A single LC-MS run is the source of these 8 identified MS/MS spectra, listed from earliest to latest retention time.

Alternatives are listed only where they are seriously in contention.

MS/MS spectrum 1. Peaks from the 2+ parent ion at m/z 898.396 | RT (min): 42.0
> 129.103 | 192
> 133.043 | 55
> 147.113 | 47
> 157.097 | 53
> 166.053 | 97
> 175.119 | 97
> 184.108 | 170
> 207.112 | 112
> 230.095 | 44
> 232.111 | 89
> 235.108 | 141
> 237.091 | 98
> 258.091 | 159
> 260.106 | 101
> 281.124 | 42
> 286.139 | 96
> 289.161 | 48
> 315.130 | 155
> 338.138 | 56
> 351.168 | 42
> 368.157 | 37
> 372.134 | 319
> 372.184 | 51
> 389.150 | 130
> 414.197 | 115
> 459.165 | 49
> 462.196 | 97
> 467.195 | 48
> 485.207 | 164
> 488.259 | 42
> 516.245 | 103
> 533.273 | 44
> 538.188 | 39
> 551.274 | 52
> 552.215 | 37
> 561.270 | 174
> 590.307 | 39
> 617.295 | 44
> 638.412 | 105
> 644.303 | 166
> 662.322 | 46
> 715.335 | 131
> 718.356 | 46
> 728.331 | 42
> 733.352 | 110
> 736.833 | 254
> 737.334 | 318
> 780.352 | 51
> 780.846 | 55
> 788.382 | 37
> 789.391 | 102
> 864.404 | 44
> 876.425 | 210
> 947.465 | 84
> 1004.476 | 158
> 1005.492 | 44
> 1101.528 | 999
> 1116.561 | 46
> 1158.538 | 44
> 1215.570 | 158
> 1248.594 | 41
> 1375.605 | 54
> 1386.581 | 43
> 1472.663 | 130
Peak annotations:
imm(C(cam)): 133.04
y1: 175.12
a2: 207.11
int PC[Carbamidomethyl]-CO: 230.10
b2: 235.11
int PC[Carbamidomethyl]: 258.09
y2: 289.16
int PC[Carbamidomethyl]N: 372.13
int SPC[Carbamidomethyl]N: 459.17
y4: 488.26
y11++: 551.27
y5: 617.30
y6: 718.36
y14-NH3++: 728.33
y14++: 736.83
y14++ 13C: 737.33
y15++: 780.35
y7: 789.39
y8: 876.43
y9: 947.47
y10: 1004.48
y11: 1101.53
y12: 1215.57
y13: 1375.61
y14: 1472.66
Best match: SFSPC[Carbamidomethyl]NPGASATEQANR at M+2
Chance of being right: 0.90
PTMs: carbamidomethylation on C5
Protein: Uncharacterized protein (GL50803_0094117, A0A644EYQ7)
Residues: 1864-1880

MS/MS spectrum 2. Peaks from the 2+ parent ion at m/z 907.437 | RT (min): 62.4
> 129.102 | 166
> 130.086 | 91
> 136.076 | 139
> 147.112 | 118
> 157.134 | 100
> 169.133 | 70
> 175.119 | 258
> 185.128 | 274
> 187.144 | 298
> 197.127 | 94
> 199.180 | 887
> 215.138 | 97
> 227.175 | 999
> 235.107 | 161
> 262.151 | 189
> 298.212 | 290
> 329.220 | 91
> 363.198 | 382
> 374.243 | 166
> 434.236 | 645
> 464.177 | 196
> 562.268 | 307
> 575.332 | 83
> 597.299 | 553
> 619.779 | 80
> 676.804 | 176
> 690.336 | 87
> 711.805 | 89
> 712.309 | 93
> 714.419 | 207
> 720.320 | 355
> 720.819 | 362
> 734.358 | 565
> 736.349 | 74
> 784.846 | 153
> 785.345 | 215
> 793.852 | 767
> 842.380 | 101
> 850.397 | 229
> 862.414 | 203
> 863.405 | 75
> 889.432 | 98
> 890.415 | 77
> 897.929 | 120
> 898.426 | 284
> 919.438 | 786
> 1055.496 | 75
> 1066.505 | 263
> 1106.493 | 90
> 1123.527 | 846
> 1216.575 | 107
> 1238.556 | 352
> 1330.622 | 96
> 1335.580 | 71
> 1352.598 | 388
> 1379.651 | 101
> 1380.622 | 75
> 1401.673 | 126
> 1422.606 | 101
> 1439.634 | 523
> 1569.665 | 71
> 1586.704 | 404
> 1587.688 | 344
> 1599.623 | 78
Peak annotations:
imm(Y): 136.08
y1: 175.12
a2: 199.18
b2: 227.18
int FS: 235.11
y2: 262.15
y3: 363.20
b3: 374.24
y4: 434.24
int FSND: 464.18
y10++: 562.27
y5: 597.30
y11++: 619.78
y12++: 676.80
y13-NH3++: 711.81
y13-NH3++ 13C: 712.31
y13++: 720.32
y13++ 13C: 720.82
y6: 734.36
y14-H2O++: 784.85
y14-NH3++: 785.35
y14++: 793.85
y15++: 850.40
y7: 862.41
prec-H2O++: 897.93
prec-NH3++: 898.43
y8: 919.44
y9: 1066.51
y10-NH3: 1106.49
y10: 1123.53
b11: 1216.58
y11: 1238.56
y12-NH3: 1335.58
y12: 1352.60
y13-NH3: 1422.61
y13: 1439.63
y14-NH3: 1569.67
y14: 1586.70
Best match: ILFSNDGFGQHYATSR at M+1
Chance of being right: 0.99
PTMs: none
Protein: A-type flavoprotein (GL50803_0010358, E2RTY8)
Residues: 166-181

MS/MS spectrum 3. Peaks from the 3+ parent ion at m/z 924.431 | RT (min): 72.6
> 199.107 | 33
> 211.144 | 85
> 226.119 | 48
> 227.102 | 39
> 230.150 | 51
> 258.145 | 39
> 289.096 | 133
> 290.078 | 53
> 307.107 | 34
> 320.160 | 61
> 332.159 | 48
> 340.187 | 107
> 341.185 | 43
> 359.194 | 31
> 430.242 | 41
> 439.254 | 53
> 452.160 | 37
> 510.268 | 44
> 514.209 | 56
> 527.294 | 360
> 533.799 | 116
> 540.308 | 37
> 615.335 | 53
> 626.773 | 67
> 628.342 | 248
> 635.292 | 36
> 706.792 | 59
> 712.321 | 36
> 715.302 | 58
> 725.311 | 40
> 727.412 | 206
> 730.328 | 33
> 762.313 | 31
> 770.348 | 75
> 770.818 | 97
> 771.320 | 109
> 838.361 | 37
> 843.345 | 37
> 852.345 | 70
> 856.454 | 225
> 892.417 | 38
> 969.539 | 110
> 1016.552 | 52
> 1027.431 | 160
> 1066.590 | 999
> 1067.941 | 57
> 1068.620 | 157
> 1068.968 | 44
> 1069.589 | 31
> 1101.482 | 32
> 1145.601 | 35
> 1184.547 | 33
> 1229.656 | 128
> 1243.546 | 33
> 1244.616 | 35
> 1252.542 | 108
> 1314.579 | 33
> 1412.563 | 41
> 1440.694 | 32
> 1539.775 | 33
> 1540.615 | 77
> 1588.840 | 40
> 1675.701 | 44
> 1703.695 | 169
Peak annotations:
int TP: 199.11
int PL: 211.14
int PQ: 226.12
int QC[Carbamidomethyl]: 289.10
b3: 332.16
int PLE: 340.19
y4: 430.24
int PLEV: 439.25
int C[Carbamidomethyl]QY: 452.16
y5-NH3: 510.27
int PQC[Carbamidomethyl]Q: 514.21
y5: 527.29
y10++: 533.80
y11++: 615.34
b11++: 626.77
y6: 628.34
b12++: 706.79
y7: 727.41
b13-NH3++: 762.31
b7: 770.35
b13++: 770.82
b13++ 13C: 771.32
b14-H2O++: 843.35
b14++: 852.35
y8: 856.45
y9: 969.54
b9: 1027.43
y10: 1066.59
y11: 1229.66
b11: 1252.54
b12: 1412.56
b13: 1540.62
a14: 1675.70
b14: 1703.70
Best match: SPFSVDHPC[Carbamidomethyl]PQC[Carbamidomethyl]QYPLEVTPPGTR at M+2
Chance of being right: 0.99
PTMs: carbamidomethylation on C9 and carbamidomethylation on C12
Protein: Uncharacterized protein (GL50803_0015446, A8BDK0)
Residues: 93-116

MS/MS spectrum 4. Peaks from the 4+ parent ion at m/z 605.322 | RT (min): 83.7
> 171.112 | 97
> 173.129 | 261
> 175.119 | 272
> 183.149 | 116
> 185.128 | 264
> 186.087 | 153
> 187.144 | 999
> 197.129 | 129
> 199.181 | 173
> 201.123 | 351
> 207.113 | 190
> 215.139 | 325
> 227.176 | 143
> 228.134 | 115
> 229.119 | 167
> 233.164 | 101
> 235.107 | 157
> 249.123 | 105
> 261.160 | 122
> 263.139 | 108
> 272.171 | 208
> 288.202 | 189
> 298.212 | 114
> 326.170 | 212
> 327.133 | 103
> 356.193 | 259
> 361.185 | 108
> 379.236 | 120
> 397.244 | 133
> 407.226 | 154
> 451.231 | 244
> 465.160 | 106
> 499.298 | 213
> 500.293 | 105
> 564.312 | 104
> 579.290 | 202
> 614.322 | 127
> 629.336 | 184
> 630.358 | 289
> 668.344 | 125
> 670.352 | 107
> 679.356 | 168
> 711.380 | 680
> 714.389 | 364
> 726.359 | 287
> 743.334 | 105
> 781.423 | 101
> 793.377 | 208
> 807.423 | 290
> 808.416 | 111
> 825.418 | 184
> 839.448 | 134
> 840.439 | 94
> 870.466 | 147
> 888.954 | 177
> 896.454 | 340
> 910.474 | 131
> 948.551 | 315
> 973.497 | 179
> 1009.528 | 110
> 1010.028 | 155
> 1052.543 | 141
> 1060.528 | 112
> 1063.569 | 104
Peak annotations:
a2: 187.14
b2-H2O: 197.13
b2: 215.14
int AVG: 228.13
int LNAG: 356.19
y11++: 629.34
y12-NH3++: 670.35
y13++: 714.39
b14-H2O++: 726.36
y14++: 807.42
y15++: 888.95
y8: 948.55
y18++: 1009.53
y18++ 13C: 1010.03
y9: 1063.57
Best match: TLNAGALYWAVGHDPQTSFLKK at M+1
Chance of being right: 0.90
PTMs: none
Protein: Thioredoxin reductase (GL50803_009827, E2RU27)
Residues: 231-252

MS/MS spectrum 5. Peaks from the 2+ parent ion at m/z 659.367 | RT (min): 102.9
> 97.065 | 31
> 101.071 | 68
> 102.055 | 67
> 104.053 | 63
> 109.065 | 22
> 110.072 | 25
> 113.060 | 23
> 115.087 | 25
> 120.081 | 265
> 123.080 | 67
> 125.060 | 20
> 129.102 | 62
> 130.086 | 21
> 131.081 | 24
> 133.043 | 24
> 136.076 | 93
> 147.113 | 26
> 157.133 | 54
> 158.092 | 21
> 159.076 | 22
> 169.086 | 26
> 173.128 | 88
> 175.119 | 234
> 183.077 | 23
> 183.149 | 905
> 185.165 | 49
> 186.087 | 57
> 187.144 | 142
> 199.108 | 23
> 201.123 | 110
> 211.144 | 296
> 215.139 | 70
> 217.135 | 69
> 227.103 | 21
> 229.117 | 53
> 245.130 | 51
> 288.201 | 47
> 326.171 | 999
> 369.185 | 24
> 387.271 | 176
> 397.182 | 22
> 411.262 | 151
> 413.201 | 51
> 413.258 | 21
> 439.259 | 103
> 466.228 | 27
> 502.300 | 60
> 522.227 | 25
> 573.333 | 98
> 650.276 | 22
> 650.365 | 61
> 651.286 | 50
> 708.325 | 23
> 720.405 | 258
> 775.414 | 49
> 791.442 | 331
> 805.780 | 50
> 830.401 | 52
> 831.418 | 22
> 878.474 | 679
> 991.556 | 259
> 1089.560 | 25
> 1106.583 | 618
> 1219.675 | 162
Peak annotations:
imm(F): 120.08
int SA-CO: 131.08
y1-NH3: 158.09
int SA: 159.08
int LS-CO: 173.13
y1: 175.12
a2: 183.15
int LS: 201.12
b2: 211.14
int LD: 229.12
y2: 288.20
b3: 326.17
y3: 387.27
a4: 411.26
b4: 439.26
y4: 502.30
y5: 573.33
y6: 720.41
y7: 791.44
y8: 878.47
y9: 991.56
y10-NH3: 1089.56
y10: 1106.58
y11: 1219.68
Best match: PLDLSAFADVIR at M+1
Chance of being right: 0.99
PTMs: none
Protein: Alcohol dehydrogenase 3 (GL50803_0013350, A0A644F722)
Residues: 2-13

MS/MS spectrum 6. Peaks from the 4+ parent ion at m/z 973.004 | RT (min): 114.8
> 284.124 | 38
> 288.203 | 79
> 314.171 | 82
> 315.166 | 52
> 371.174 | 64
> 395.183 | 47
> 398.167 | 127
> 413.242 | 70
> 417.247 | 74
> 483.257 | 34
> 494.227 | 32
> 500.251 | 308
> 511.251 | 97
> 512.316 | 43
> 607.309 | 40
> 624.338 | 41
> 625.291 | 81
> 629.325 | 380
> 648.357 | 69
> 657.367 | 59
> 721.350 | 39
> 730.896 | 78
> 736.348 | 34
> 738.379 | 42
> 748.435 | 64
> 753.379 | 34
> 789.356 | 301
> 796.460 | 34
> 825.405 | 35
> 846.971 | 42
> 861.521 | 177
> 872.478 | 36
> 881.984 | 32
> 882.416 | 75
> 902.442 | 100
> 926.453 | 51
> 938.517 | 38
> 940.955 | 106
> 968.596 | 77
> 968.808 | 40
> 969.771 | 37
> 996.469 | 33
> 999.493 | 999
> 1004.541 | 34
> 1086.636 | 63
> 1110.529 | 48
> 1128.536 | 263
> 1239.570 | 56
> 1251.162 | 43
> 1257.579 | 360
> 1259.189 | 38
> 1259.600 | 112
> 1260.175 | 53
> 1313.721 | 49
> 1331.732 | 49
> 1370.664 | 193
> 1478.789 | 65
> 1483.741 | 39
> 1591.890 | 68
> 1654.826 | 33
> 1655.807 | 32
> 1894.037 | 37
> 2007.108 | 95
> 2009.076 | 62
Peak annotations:
int PEG: 284.12
y2: 288.20
b3: 314.17
y5++: 315.17
int PIC[Carbamidomethyl]: 371.17
y6++: 395.18
int NPEG: 398.17
b4: 413.24
y3: 417.25
y8++: 500.25
int PEGNL: 511.25
int PEGNLL: 624.34
y5: 629.33
b13-H2O++: 657.37
b14-H2O++: 730.90
b7: 748.44
y6: 789.36
b16++: 846.97
b8: 861.52
b17-NH3++: 881.98
y7: 902.44
b18-NH3++: 938.52
y16++: 940.96
y8: 999.49
b10: 1086.64
y9-H2O: 1110.53
y9: 1128.54
y10-H2O: 1239.57
y10: 1257.58
b13-H2O: 1313.72
b13: 1331.73
y11: 1370.66
b14: 1478.79
y12: 1483.74
b15: 1591.89
y14: 1654.83
b19: 2007.11
Best match: AEIVVVHLPQGTSFLTSLNPEGNLLEEPIC[Carbamidomethyl]PDELR at M+2
Chance of being right: 0.98
PTMs: carbamidomethylation on C30
Protein: Arginine deiminase (GL50803_00112103, E2RU36)
Residues: 23-57

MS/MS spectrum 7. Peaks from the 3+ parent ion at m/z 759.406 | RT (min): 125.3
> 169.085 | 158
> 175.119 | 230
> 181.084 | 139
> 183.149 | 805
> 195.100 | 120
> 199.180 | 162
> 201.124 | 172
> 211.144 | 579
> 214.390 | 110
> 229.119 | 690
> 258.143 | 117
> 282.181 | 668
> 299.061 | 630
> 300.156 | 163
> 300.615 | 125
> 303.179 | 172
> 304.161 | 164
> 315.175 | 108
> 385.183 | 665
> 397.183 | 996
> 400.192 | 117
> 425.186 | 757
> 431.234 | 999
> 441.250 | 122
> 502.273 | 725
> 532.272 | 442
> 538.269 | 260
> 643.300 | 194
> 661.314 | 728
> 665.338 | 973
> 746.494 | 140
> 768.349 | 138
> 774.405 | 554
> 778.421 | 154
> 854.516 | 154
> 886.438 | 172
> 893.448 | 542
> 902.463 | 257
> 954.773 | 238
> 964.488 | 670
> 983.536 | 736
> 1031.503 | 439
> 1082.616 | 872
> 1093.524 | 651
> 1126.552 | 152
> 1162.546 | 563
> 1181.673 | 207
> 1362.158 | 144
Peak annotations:
y1: 175.12
int DAL: 300.16
y2: 303.18
y3: 431.23
y4: 502.27
y9-H2O++: 538.27
y5: 665.34
y6: 778.42
y7: 893.45
y8: 964.49
b9: 983.54
b10: 1082.62
y9: 1093.52
b11: 1181.67
Best match: KDALLEALEVVEADIYAQQR at M+2
Chance of being right: 0.99
PTMs: none
Protein: Uncharacterized protein (GL50803_0013651, A0A644EZ44)
Residues: 124-143

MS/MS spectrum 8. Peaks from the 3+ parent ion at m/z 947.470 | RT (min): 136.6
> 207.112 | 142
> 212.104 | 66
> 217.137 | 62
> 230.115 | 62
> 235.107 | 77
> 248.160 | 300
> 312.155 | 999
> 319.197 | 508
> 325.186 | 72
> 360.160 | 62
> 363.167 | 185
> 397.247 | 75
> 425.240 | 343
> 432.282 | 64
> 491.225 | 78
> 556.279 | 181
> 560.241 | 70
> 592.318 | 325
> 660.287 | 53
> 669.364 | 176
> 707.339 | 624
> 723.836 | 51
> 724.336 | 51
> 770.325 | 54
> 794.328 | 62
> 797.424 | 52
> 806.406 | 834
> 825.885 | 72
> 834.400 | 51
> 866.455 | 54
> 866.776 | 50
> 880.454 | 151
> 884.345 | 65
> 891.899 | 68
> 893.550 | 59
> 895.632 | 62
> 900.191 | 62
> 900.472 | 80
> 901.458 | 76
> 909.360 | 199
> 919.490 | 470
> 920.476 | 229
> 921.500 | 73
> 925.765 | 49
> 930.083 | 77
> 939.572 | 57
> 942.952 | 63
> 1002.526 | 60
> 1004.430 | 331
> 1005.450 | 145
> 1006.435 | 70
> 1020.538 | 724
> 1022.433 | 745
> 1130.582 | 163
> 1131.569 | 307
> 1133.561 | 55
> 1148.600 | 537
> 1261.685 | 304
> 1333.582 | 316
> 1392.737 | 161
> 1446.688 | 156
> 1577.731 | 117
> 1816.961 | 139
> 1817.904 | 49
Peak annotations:
a2: 207.11
int QT-H2O: 212.10
int QT: 230.12
b2: 235.11
y2: 248.16
int PVD: 312.16
y3: 319.20
int DLM: 360.16
b3: 363.17
int DIPV: 425.24
y4: 432.28
b5: 491.23
int PVDLM: 556.28
y5: 592.32
int PVDLMI: 669.36
y6: 707.34
b8: 794.33
y7: 806.41
y16-NH3++: 900.47
b9: 909.36
y8: 919.49
y9-H2O: 1002.53
b10-H2O: 1004.43
y9: 1020.54
b10: 1022.43
y10-H2O: 1130.58
y10-NH3: 1131.57
y10: 1148.60
y11: 1261.69
b13: 1333.58
y12: 1392.74
b14: 1446.69
b15: 1577.73
y16: 1816.96
Best match: AYQGATSDDIPVDLMIQTLVDC[Carbamidomethyl]IATK at M+2
Chance of being right: 0.99
PTMs: carbamidomethylation on C22
Protein: Uncharacterized protein (GL50803_008460, A8B1T9)
Residues: 694-719

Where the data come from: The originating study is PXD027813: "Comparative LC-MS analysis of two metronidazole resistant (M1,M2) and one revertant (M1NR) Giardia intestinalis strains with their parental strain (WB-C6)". Derived from Giardia lamblia ATCC 50803. Sample details: material: trophozoite cells; medium: TYI-S-33; strain: WB-C6; genotype: parental, metronidazole sensitive. Proteins were proteolysed with trypsin. These are HCD spectra acquired on Q Exactive Plus.